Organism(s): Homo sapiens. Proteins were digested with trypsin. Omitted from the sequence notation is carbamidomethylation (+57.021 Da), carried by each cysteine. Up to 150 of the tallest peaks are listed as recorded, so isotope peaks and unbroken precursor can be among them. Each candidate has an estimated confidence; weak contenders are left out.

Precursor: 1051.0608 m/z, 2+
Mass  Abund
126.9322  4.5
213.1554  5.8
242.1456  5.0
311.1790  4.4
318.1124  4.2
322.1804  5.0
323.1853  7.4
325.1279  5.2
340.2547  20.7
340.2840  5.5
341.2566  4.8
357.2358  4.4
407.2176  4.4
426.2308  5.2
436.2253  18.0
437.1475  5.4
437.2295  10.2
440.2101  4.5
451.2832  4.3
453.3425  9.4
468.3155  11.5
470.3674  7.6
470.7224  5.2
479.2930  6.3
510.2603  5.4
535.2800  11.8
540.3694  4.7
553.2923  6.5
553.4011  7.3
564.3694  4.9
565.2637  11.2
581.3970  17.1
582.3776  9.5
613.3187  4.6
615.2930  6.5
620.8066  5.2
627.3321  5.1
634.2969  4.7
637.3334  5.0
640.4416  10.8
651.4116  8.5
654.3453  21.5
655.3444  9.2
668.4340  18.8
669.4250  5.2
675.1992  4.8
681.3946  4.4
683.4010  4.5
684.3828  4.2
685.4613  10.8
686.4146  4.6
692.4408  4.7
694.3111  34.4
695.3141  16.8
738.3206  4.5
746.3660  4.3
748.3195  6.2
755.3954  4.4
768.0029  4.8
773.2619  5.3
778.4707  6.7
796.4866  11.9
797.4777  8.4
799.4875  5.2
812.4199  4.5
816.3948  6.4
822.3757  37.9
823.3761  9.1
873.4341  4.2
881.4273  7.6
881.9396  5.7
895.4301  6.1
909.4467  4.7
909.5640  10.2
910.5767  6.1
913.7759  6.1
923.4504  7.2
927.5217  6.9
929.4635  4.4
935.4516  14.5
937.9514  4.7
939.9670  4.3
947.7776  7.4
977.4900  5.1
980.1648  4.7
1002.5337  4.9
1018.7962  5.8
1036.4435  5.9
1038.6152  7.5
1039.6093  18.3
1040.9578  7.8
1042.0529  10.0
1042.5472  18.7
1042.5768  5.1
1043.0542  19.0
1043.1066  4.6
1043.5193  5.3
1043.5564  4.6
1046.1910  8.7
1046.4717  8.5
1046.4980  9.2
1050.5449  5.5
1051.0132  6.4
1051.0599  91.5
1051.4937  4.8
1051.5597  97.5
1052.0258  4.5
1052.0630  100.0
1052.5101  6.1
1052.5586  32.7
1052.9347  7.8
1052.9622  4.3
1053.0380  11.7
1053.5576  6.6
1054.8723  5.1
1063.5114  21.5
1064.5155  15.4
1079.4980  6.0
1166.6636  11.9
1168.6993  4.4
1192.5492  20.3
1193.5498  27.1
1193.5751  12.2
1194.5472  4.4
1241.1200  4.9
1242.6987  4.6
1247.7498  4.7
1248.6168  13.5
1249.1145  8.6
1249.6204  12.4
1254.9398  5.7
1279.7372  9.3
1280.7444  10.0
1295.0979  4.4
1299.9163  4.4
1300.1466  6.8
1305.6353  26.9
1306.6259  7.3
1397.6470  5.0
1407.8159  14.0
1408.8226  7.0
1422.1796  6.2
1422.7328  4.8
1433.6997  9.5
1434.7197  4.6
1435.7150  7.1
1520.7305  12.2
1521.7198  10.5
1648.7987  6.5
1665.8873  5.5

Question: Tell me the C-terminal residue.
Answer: Arginine (R)

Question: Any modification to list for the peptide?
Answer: None.

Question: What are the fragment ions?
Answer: 322.1804 y2 | 340.2547 b3 | 341.2566 b3 isotope | 436.2253 y3 | 437.2295 y3 isotope | 453.3425 b4 | 468.3155 int LLLQ | 553.4011 a5 | 564.3694 b5-NH3 | 565.2637 y4 | 581.3970 b5 | 651.4116 b6-NH3 | 668.4340 b6 | 694.3111 y5 | 695.3141 y5 isotope | 778.4707 b7-H2O | 796.4866 b7 | 816.3948 y13-NH3 2+ | 822.3757 y6 | 823.3761 y6 isotope | 881.4273 y14 2+ | 909.5640 b8 | 929.4635 y15-NH3 2+ | 935.4516 y7 | 1038.6152 b9 | 1042.0529 prec-H2O 2+ | 1042.5472 prec-NH3 2+ | 1043.0542 prec-NH3 2+ isotope | 1043.5564 prec-NH3 2+ 2nd isotope | 1046.4980 y8-NH3 | 1051.0599 prec 2+ | 1051.5597 prec 2+ isotope | 1052.0630 prec 2+ 2nd isotope | 1052.5586 prec 2+ 3rd isotope | 1063.5114 y8 | 1064.5155 y8 isotope | 1166.6636 b10 | 1192.5492 y9 | 1193.5498 y9 isotope | 1194.5472 y9 2nd isotope | 1279.7372 b11 | 1280.7444 b11 isotope | 1305.6353 y10 | 1407.8159 b12 | 1408.8226 b12 isotope | 1433.6997 y11 | 1520.7305 y12 | 1648.7987 y13 | 1665.8873 b14

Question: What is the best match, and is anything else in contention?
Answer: LLLLQSQLEQLQEENFR
Confidence: high

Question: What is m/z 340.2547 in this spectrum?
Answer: m/z 340.2547, ion b3, the first 3 residues (LLL), charge 1+.